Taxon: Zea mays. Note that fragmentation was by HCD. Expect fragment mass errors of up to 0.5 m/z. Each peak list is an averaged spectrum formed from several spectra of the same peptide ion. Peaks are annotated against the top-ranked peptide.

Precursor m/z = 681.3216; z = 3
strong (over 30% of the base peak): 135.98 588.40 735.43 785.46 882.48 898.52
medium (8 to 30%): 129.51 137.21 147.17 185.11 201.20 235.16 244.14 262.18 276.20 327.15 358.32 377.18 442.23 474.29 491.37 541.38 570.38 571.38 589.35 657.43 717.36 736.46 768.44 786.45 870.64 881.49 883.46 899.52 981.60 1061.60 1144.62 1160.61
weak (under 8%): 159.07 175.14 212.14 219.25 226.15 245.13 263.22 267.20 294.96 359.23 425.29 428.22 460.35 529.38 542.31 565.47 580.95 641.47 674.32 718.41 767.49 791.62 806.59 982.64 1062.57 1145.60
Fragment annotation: 147.17 = y1 +K, 262.18 = y2 +D, 377.18 = y3 +D, 588.40 = y5 +PN, 294.96 = y5^2, 735.43 = y6 +F, 882.48 = y7 +F, 981.60 = y8 +V, 1144.62 = y9 +Y, 358.32 = b3 +KND, 657.43 = b6 +PSD, 785.46 = b7 +Q, 898.52 = b8 +I, 1061.60 = b9 +Y, 1160.61 = b10 +V, 580.95 = b10^2, 244.14 = y2-H2O, 474.29 = y4-NH3, 570.38 = y5-H2O, 717.36 = y6-H2O, 226.15 = b2-NH3, 768.44 = b7-NH3, 491.37 = y4 or y8^2, 135.98 = Y immonium, 589.35 = y5 isotope, 736.46 = y6 isotope, 786.45 = b7 isotope, 883.46 = y7 isotope, 899.52 = b8 isotope, 982.64 = y8 isotope, 1062.57 = b9 isotope, 1145.60 = y9 isotope
Match: KNDPSDQIYVFFPNDDK, 0.99
Matched intensity: 68%